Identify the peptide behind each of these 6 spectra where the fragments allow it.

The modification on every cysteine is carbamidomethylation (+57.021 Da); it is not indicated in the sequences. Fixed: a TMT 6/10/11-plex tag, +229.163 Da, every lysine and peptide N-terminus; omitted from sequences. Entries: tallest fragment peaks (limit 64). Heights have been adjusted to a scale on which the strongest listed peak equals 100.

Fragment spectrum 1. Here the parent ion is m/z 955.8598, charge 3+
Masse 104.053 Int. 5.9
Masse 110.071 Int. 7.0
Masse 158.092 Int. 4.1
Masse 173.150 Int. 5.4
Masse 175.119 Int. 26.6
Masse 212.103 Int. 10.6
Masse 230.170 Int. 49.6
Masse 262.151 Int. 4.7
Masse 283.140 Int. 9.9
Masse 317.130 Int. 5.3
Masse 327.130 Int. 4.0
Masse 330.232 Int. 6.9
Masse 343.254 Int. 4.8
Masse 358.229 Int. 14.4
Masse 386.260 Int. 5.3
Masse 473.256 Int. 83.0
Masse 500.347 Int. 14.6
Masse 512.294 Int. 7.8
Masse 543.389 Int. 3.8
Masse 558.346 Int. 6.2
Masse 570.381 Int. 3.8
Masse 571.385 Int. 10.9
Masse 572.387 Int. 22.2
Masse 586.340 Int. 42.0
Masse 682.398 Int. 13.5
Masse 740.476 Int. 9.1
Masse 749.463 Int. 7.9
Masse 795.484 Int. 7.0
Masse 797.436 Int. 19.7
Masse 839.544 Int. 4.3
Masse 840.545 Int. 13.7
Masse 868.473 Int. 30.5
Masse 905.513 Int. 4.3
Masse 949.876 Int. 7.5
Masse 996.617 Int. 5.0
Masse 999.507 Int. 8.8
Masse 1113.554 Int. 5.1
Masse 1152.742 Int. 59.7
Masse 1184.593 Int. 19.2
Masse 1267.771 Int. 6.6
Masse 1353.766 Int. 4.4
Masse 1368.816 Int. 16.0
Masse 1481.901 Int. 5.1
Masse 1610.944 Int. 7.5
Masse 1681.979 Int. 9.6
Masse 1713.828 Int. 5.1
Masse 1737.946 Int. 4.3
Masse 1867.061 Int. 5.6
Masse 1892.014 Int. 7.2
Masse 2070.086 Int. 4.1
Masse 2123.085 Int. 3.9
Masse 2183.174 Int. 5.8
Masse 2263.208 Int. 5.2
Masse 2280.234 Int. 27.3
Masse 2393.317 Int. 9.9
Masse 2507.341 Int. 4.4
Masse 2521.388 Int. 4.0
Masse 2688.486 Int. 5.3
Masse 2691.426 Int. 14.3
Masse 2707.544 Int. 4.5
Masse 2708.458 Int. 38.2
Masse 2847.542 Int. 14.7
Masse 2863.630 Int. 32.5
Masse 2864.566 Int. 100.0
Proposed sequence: QDLPNAMNAAEITDKLGLHSLR
How sure: 99%
Could also be: none
Formula: C118[13C]8H211N33[15N]2O38S
Monoisotopic mass: 2864.5584 Da
Measured neutral mass: 2864.558 Da
Annotated peaks: 473.256: b2; 1152.742: y8; 230.170: cleaved tag; 586.340: b3; 868.473: b6; 2280.234: y19; 175.119: y1; 797.436: b5; 1184.593: b9; 1368.816: y10; 358.229: b1; 682.398: y6; 212.103: internal PN; 2393.317: y20; 283.140: internal PNA; 1681.979: y13; 999.507: b7; 512.294: y4; 1610.944: y12; 110.071: immonium H; 795.484: y7; 330.232: a1; 1267.771: y9; 558.346: a3; 104.053: immonium M; 2183.174: y18; 1867.061: y15; 317.130: internal NAM; 2263.208: y19-NH3; 1713.828: b14; 1113.554: b8; 1481.901: y11; 158.092: y1-NH3

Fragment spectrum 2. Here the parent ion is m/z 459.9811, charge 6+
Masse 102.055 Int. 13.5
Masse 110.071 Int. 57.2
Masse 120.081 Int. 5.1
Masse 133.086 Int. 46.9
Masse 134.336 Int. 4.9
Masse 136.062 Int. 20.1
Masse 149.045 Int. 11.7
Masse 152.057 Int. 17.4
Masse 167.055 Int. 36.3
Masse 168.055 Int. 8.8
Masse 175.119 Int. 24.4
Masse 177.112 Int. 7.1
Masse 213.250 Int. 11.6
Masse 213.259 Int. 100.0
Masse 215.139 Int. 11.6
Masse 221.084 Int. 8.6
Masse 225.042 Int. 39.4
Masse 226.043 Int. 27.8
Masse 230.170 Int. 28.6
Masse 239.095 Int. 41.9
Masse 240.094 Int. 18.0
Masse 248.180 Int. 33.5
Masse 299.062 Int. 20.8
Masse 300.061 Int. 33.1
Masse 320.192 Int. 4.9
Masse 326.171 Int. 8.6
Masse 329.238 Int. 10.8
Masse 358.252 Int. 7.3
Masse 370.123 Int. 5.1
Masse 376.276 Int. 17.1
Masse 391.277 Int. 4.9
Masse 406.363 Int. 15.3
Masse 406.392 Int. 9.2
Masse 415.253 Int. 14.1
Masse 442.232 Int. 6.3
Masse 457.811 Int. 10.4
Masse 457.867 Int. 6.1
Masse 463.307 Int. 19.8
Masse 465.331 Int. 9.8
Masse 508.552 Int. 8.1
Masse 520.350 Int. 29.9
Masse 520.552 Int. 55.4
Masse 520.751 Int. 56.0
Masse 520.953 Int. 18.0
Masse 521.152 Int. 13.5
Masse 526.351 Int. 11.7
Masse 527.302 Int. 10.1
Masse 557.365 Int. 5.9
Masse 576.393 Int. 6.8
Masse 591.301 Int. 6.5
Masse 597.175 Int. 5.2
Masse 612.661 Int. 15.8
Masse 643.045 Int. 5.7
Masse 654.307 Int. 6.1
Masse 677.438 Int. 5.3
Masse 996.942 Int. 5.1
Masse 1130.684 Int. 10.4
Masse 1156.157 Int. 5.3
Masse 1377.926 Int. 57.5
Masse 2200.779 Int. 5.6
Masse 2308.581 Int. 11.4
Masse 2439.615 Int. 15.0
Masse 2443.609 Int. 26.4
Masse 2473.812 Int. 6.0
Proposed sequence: KKQVAPEKPVKK
How sure: 90%
Could also be: none
Formula: C111[13C]24H234N24[15N]6O28
Monoisotopic mass: 2753.8436 Da
Measured neutral mass: 2753.843 Da
Annotated peaks: 1377.926: precursor^2+; 230.170: cleaved tag; 376.276: y1; 102.055: immonium E; 465.331: y4^2+; 358.252: b3^3+; 391.277: b4^3+

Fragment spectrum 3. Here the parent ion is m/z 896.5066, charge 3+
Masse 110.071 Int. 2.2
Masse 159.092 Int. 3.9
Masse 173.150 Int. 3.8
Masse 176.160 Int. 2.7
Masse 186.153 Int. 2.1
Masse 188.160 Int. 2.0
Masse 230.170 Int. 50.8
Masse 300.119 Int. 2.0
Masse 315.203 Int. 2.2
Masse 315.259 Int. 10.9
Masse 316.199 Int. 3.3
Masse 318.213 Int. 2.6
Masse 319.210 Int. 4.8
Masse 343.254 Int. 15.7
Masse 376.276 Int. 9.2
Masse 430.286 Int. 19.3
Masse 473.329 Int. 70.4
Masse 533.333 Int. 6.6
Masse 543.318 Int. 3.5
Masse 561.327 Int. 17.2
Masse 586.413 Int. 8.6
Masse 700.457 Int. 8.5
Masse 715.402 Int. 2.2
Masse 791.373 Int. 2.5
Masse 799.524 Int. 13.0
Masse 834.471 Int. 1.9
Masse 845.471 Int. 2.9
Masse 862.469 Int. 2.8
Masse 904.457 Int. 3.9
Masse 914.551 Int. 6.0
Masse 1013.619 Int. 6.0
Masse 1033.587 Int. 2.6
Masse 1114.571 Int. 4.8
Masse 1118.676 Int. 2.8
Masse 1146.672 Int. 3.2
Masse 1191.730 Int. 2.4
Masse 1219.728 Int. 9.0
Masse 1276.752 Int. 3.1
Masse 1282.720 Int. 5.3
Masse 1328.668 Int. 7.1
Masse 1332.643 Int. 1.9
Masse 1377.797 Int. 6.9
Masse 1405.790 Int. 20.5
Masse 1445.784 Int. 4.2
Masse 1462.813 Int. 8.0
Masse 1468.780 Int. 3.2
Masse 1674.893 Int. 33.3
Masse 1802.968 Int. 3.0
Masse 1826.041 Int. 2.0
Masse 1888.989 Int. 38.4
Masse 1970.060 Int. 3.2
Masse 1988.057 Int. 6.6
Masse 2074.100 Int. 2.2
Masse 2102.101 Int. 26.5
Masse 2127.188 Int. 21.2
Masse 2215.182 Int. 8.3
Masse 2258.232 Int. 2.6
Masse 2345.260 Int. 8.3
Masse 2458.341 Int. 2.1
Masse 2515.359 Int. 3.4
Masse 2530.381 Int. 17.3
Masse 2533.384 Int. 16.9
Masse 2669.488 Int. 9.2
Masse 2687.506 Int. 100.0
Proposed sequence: ISMPGFKGEGPDVDVNLPK
How sure: 99%
Could also be: none
Formula: C113[13C]12H202N25[15N]3O34S
Monoisotopic mass: 2686.4973 Da
Measured neutral mass: 2686.498 Da
Annotated peaks: 2687.506: precursor; 473.329: y2; 230.170: cleaved tag; 1888.989: b14; 1674.893: b12; 2102.101: b16; 2127.188: y16; 1405.790: b9; 430.286: b2; 561.327: b3; 343.254: b1; 799.524: y5; 315.259: a1; 376.276: y1; 1219.728: b7; 586.413: y3; 700.457: y4; 2215.182: b17; 2345.260: y18; 1462.813: b10; 1377.797: a9; 1988.057: b15; 533.333: a3; 1013.619: y7; 914.551: y6; 1282.720: y10; 1445.784: b10-NH3; 543.318: b3-H2O; 1970.060: b15-H2O; 1468.780: y12; 1276.752: b8; 845.471: internal PGFKGE; 862.469: b6; 2258.232: y17; 1191.730: a7; 2074.100: a16; 715.402: b5; 1826.041: y13; 834.471: a6

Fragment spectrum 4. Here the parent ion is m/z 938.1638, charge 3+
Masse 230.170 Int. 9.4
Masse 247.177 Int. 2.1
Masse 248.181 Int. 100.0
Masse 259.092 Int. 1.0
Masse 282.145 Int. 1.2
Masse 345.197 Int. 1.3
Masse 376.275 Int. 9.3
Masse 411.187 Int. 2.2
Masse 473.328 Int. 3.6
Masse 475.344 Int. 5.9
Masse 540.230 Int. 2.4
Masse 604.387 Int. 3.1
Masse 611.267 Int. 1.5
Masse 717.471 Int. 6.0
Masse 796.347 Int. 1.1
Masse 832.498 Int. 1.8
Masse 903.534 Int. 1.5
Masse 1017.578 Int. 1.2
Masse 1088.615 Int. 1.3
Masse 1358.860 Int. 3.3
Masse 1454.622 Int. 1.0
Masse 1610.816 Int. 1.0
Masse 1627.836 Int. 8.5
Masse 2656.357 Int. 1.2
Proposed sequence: AAFTECCQAADKAACLLPK
How sure: 60%
Could also be: none
Measured neutral mass: 2811.470 Da
Annotated peaks: 230.170: cleaved tag; 376.275: y1; 473.328: y2; 1358.860: y8; 1454.622: b11

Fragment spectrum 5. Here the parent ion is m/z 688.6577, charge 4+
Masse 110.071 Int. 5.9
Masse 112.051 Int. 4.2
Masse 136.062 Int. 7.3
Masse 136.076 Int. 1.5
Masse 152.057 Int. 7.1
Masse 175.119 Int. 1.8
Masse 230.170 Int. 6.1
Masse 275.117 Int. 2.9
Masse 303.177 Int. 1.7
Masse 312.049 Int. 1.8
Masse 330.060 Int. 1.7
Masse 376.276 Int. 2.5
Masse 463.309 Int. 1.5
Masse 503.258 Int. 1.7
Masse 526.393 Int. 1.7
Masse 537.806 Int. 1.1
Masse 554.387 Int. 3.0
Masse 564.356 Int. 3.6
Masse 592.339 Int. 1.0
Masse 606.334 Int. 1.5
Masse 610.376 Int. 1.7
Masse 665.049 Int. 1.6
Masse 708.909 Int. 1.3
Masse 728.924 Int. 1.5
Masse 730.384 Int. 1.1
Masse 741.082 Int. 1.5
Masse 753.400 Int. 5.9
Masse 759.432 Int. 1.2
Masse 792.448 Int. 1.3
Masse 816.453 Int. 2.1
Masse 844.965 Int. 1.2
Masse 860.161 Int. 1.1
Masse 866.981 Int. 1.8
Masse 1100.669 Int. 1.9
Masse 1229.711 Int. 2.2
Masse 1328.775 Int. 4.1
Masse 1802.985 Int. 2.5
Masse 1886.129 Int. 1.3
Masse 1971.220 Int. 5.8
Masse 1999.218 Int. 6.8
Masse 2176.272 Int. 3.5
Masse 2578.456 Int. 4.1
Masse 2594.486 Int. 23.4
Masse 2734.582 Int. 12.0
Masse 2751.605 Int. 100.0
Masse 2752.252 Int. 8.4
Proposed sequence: IKERVEEKEGIPPQQQR
How sure: 90%
Could also be: none
Formula: C112[13C]12H210N31[15N]3O35
Monoisotopic mass: 2750.6011 Da
Measured neutral mass: 2750.602 Da
Annotated peaks: 2751.605: precursor; 1999.218: b11; 230.170: cleaved tag; 753.400: y6; 1971.220: a11; 175.119: y1; 303.177: y2; 610.376: b9^3+; 1886.129: b10

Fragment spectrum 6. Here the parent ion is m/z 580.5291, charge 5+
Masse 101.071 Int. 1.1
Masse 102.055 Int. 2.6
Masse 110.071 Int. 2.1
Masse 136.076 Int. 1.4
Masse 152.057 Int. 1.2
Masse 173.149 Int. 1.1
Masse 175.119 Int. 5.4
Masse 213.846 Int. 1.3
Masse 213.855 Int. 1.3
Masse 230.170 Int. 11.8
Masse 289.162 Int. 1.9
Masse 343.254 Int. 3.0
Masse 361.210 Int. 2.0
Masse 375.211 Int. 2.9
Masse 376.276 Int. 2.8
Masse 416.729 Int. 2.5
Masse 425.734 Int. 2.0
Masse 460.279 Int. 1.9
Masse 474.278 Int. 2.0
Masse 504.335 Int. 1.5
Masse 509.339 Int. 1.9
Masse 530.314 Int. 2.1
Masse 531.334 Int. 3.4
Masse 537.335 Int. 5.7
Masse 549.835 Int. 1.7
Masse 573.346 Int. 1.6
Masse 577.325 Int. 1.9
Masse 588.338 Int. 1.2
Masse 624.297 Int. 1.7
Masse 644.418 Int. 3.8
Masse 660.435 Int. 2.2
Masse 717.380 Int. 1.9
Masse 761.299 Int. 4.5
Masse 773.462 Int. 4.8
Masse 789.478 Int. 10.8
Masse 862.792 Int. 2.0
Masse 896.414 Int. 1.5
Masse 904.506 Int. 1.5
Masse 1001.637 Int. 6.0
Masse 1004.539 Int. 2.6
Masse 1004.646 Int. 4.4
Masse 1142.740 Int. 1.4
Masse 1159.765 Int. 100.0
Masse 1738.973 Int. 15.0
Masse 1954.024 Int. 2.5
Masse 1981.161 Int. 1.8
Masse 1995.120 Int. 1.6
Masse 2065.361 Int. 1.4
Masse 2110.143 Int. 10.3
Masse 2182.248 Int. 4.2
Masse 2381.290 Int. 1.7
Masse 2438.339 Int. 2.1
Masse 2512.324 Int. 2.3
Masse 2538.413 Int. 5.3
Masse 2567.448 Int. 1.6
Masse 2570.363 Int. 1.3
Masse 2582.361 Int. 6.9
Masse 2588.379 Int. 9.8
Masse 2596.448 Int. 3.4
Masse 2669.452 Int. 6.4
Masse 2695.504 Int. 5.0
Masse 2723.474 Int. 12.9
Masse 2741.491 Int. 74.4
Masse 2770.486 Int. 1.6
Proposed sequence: MVQEAEKYKAEDEKQR
How sure: 90%
Could also be: none
Formula: C115[13C]16H216N28[15N]4O38S
Monoisotopic mass: 2897.6092 Da
Measured neutral mass: 2897.609 Da
Annotated peaks: 230.170: cleaved tag; 789.478: y4; 2110.143: b12; 175.119: y1; 2538.413: y15; 2182.248: y12; 2596.448: b14; 102.055: immonium E; 660.435: y3; 361.210: b1; 460.279: b2; 717.380: b4; 1995.120: b11; 904.506: y5; 136.076: immonium Y; 588.338: b3; 101.071: immonium Q

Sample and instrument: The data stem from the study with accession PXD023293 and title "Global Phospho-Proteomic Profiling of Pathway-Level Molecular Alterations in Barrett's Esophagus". The sample was taken from Homo sapiens. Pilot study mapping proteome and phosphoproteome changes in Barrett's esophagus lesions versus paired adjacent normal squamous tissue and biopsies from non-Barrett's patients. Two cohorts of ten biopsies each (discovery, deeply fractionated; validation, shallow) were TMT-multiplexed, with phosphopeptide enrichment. enzyme=trypsin. Instrument | Q Exactive HF-X. The peak lists were processed by MaxQuant, which moves fragments of known charge to their 1+ m/z.